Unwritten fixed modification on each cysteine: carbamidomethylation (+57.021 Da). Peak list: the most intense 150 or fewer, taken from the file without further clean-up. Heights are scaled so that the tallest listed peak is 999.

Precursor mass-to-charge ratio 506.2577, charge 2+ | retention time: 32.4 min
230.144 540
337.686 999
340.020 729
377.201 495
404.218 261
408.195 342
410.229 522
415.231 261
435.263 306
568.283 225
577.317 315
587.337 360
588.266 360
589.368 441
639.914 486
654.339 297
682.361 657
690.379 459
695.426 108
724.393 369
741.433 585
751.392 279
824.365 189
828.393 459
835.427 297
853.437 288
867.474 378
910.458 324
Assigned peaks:
m/z 577.317: y_5
m/z 724.393: y_6
m/z 853.437: y_7
m/z 910.458: y_8
m/z 835.427: y_7-H2O
Interpretation: TGEFSIETK
Conf.: 90%
PTMs: none
Formula: C44H70N10O17
Theoretical neutral mass: 1010.4920 Da
Precursor mass error: +8.7 ppm
Share of listed intensity explained: 14%
Bond coverage: 4 of 8
Source protein: Uncharacterized protein (SAMN05444388_11340, A0A1M5U814)
Position in protein: 175-183
Observed mass: 1010.501 Da

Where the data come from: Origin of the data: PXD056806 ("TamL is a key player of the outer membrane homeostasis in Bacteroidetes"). Species: Flavobacterium johnsoniae. Conditions of this sample: medium: CYE medium. Protease for the digest: trypsin. Note that the instrument was timsTOF Pro.